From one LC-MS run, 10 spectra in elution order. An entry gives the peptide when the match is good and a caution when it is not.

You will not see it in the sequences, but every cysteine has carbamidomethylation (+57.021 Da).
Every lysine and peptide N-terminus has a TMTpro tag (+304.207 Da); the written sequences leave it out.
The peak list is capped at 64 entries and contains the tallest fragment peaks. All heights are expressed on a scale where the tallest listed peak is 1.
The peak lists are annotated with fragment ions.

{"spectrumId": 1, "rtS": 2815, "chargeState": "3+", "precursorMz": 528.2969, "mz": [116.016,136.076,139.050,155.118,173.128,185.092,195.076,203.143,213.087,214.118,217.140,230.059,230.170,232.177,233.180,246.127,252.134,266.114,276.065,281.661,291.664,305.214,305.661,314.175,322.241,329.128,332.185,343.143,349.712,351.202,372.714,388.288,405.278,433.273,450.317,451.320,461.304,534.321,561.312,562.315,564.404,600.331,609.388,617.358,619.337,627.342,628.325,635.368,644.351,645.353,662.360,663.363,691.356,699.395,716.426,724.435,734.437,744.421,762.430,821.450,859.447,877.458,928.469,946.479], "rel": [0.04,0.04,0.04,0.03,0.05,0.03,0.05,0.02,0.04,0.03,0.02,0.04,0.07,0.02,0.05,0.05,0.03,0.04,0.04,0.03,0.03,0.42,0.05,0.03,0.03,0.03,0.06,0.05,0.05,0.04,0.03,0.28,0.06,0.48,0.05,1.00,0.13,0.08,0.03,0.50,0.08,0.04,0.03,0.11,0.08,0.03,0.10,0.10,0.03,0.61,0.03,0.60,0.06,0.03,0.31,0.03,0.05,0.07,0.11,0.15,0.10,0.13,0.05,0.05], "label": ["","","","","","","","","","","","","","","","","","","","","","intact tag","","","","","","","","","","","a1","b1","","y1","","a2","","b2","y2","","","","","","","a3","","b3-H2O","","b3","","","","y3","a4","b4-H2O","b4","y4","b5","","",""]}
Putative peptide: QETVD[Dehydrated]CLK
Probability correct: 0.80
Alternatives: QET[Dehydrated]VDCLK (prob. 0.10)
Localization is not certain.

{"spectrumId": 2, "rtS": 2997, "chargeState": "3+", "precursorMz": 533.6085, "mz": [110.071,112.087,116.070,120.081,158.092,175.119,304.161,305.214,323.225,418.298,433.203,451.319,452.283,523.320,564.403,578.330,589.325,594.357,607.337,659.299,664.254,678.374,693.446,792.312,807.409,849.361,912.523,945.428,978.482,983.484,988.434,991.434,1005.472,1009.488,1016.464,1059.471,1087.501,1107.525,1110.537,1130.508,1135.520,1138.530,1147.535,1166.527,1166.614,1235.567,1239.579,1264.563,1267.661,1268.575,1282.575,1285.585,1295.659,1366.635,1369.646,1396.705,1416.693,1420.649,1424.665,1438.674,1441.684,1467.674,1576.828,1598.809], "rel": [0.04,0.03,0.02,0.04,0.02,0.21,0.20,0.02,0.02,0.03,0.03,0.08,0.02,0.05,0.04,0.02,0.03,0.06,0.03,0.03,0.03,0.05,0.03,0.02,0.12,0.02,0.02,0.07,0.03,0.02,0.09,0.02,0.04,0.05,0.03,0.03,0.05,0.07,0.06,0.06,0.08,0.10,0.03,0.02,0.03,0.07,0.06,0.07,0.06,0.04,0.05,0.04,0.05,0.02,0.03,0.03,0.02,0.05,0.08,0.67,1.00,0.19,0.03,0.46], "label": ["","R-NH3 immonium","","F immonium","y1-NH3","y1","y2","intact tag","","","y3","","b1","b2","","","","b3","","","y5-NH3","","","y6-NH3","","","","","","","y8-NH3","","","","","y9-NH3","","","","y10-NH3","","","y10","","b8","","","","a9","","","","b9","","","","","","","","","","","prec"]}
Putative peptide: FAAPVQPEEER with a sodium ion in place of a proton (+21.982 Da); the site is not settled
Probability correct: 0.90
Alternatives: none found
Species: Rattus norvegicus

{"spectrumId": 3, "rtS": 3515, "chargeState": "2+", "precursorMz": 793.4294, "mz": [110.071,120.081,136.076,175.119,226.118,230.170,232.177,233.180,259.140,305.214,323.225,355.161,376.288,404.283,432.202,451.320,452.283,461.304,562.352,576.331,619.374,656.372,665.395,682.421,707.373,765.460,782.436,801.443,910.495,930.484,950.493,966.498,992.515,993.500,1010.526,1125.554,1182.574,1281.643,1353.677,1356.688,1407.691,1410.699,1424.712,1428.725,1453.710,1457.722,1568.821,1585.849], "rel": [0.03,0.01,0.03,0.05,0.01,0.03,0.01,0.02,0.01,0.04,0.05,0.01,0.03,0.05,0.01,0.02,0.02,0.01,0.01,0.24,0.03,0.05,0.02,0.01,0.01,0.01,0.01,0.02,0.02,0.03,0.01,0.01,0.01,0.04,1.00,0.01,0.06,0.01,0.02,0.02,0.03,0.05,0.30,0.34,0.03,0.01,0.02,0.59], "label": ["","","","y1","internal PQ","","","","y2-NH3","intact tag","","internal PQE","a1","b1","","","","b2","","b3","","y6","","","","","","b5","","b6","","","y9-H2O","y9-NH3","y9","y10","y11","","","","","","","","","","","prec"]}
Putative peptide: VGDPQELN[Ammonia-loss]GITR
Probability correct: 0.70
Alternatives: something else (prob. 0.30)

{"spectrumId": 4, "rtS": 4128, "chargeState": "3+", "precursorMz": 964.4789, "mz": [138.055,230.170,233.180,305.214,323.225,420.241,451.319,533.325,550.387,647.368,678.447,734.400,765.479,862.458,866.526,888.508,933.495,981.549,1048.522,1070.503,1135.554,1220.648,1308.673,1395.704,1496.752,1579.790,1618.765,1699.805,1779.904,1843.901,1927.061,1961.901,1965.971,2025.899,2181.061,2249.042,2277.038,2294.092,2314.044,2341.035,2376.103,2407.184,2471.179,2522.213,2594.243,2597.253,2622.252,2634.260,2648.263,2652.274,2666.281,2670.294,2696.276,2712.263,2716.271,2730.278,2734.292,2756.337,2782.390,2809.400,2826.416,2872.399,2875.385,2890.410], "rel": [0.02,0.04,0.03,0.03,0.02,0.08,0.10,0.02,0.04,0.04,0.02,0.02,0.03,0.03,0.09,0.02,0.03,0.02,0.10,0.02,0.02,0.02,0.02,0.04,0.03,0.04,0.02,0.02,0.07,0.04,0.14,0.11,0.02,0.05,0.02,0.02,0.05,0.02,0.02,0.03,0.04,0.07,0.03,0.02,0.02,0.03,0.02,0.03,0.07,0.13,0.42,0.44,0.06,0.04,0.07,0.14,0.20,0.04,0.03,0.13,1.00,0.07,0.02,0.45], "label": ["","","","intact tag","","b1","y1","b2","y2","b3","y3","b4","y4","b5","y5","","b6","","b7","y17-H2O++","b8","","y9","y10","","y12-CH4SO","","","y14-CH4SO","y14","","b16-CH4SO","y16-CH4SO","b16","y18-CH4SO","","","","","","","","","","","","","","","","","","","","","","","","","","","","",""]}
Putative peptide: DLNSQADSLM[Oxidation]TSSAFDTSQVK plus a sodium ion in place of a proton (+21.982 Da), site not determined
Probability correct: 0.90
Alternatives: none found

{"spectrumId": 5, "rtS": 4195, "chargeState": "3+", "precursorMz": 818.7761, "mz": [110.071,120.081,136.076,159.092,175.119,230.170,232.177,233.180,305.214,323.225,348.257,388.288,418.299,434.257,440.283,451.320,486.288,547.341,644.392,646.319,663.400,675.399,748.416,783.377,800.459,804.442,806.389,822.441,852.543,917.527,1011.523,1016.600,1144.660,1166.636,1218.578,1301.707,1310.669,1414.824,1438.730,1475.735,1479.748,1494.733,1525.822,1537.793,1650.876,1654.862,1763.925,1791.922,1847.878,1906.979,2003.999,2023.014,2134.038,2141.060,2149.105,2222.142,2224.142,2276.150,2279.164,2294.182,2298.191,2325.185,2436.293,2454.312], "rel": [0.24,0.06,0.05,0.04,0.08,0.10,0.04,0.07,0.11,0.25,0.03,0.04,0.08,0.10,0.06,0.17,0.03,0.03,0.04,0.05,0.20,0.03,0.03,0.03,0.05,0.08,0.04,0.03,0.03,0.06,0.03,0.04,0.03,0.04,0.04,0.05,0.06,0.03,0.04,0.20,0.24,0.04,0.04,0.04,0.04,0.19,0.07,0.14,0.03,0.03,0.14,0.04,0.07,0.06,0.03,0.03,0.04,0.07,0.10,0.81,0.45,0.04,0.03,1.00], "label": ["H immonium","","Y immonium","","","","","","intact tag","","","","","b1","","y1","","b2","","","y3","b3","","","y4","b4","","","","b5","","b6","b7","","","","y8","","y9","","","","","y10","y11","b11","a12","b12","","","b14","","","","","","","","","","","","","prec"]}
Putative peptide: ELQELVQYPVEHPDK, carrying a sodium ion in place of a proton (+21.982 Da) at an undetermined site
Probability correct: 0.90
Alternatives: none found
Species: Rattus norvegicus

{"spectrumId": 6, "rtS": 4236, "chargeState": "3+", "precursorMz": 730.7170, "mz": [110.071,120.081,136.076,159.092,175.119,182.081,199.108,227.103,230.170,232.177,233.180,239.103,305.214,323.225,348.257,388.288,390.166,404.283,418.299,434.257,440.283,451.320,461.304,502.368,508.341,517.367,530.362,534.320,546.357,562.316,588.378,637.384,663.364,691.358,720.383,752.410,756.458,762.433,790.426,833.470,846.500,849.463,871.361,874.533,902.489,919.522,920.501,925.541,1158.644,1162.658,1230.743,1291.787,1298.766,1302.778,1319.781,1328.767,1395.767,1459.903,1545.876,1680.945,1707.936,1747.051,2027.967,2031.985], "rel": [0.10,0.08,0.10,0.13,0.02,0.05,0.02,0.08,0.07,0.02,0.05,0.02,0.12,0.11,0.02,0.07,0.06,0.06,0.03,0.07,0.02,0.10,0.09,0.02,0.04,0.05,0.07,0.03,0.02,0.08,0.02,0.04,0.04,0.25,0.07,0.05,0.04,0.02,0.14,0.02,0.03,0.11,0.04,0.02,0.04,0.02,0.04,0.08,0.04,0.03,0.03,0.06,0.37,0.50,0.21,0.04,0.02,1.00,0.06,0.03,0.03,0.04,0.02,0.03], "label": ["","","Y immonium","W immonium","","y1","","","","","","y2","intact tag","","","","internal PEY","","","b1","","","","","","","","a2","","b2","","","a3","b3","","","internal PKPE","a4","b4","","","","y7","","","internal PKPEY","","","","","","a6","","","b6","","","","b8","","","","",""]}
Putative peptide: EQEVPKPEYWGGY
Probability correct: 0.99
Alternatives: none found
Mods: only the fixed ones
Elemental formula: C90[13C]14H150N18[15N]4O29
Calculated mass: 2189.1290 Da
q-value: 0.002
Species: Rattus norvegicus
Peptide ends: one end was not made by the enzyme

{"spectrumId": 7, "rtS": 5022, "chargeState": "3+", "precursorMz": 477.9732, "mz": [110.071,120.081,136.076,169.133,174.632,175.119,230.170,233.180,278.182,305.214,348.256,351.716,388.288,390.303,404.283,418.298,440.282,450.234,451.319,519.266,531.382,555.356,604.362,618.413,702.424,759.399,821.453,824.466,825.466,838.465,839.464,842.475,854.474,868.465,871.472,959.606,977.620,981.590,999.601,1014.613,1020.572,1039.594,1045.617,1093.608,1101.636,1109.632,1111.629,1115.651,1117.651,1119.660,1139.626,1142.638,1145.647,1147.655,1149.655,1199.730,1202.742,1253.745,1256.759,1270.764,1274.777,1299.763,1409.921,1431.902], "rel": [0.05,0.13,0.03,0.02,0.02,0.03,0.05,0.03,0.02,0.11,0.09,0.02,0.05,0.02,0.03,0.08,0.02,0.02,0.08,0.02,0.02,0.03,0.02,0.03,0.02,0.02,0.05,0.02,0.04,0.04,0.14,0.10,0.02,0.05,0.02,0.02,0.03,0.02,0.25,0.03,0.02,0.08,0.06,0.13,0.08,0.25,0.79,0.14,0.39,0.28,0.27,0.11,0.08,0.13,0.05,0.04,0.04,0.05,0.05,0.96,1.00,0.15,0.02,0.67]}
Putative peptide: unidentified

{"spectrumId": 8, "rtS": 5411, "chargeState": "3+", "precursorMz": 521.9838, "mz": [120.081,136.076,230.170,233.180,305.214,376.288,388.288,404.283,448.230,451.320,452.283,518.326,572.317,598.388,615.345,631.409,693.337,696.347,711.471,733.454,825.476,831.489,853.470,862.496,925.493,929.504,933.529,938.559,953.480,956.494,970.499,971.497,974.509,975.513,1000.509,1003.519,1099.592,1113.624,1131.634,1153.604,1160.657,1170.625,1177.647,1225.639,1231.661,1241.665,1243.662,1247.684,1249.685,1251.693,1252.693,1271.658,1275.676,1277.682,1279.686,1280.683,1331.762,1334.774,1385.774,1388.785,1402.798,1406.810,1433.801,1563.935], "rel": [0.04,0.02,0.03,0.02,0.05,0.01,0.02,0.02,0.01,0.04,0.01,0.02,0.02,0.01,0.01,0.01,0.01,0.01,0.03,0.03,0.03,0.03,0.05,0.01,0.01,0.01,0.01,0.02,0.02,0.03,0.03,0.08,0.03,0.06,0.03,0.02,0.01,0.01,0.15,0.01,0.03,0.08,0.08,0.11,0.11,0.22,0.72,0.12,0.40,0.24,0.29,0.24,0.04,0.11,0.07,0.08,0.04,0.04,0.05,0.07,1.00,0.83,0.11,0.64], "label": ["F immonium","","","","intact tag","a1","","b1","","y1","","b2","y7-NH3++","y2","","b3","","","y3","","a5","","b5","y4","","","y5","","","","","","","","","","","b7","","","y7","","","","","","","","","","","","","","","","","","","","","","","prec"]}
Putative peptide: VNLAELFK plus a sodium ion in place of a proton (+21.982 Da), site not determined
Probability correct: 0.40
Alternatives: something else (prob. 0.60)

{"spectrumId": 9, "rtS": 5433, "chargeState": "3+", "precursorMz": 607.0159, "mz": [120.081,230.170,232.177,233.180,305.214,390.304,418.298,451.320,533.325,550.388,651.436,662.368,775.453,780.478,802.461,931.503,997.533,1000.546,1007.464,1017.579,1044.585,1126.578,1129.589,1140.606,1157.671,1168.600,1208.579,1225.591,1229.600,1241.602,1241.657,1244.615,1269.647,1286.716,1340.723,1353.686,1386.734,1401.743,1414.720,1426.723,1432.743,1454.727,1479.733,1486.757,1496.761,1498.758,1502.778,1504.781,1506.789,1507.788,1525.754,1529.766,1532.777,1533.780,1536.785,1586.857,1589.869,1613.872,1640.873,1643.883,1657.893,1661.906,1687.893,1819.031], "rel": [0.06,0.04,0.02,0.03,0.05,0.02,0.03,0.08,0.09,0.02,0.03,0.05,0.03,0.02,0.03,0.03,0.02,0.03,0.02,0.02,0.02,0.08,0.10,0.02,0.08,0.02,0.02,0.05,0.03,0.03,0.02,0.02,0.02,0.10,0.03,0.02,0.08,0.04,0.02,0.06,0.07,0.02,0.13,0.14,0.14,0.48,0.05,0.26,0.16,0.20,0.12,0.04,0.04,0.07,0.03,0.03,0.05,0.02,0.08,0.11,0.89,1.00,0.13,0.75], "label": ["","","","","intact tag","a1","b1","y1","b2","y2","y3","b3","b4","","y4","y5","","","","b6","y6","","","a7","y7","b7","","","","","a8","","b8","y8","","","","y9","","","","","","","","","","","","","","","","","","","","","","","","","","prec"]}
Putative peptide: IDELIEETVK, carrying a sodium ion in place of a proton (+21.982 Da) at an undetermined site
Probability correct: 0.40
Alternatives: something else (prob. 0.60)

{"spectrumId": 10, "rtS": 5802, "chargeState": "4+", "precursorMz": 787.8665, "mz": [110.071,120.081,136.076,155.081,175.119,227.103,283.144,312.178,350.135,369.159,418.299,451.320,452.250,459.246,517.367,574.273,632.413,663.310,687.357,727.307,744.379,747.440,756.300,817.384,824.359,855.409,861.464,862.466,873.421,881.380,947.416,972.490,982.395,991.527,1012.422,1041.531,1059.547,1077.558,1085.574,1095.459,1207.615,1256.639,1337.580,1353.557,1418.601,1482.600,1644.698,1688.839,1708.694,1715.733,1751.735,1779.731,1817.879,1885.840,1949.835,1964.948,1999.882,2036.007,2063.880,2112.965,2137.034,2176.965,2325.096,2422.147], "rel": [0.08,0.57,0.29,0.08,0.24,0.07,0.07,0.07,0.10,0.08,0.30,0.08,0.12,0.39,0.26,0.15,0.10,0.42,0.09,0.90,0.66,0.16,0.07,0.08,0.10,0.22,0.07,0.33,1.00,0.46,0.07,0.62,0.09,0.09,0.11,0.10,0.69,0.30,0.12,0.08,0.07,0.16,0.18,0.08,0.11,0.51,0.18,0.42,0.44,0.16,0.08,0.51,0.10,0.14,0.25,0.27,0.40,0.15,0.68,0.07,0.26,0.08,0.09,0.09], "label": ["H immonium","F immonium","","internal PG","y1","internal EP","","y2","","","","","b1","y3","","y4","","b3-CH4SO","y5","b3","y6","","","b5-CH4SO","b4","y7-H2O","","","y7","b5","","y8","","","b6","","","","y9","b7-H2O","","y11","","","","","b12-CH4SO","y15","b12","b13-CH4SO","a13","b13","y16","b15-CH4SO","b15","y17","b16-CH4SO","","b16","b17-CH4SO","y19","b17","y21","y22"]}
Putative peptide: M[Oxidation]CDPGMTAFEPEALGNLVEGLDFHR plus a sodium ion in place of a proton (+21.982 Da), site not determined
Probability correct: 0.90
Alternatives: none found
Species: Rattus norvegicus

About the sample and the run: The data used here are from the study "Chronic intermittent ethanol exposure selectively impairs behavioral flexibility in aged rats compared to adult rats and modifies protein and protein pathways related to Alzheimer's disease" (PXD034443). Organism of origin: Rattus norvegicus. Recorded for this sample: material: hippocampus; time: aged (70 weeks old at start); tmt mix: ethanol gavage and water gavage rats; fraction: 20. Enzyme used for proteolysis: trypsin. MS instrument: Q Exactive HF.